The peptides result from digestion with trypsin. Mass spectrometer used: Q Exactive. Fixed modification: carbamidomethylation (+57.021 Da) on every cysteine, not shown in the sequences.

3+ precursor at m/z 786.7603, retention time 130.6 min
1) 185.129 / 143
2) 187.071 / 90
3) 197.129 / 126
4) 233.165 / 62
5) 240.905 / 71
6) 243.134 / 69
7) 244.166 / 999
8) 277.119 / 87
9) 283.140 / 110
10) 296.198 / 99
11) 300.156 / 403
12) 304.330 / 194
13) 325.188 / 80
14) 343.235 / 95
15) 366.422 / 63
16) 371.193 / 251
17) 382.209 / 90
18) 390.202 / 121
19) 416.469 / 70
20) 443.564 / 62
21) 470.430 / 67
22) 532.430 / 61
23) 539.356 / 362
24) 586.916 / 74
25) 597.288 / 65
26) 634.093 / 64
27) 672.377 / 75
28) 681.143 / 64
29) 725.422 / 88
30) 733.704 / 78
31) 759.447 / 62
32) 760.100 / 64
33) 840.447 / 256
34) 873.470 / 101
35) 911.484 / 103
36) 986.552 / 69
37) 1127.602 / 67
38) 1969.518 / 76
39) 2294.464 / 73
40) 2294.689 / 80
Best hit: ADIALFELLNSFLADGEPVVPK
Assignment confidence: 99%
Close rivals: none
Formula: C110H172N24O33
Explained intensity: 66%
Bond coverage: 11 of 21
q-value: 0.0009
Cleavage: one end was not made by the enzyme
Residues whose order the peaks leave open: A1-D2, L5-L8, N10-L13, G16-E17, P18-V19, P21-K22
Identified fragments: 185.129 [internal-IA], 187.071 [b2], 197.129 [internal-PV], 243.134 [internal-EL], 244.166 [y2], 277.119 [internal-FE], 296.198 [internal-PVV], 300.156 [b3], 343.235 [y3], 371.193 [b4], 390.202 [internal-LFE], 539.356 [y5], 725.422 [y7], 840.447 [y8], 873.470 [b8], 911.484 [y9], 986.552 [b9]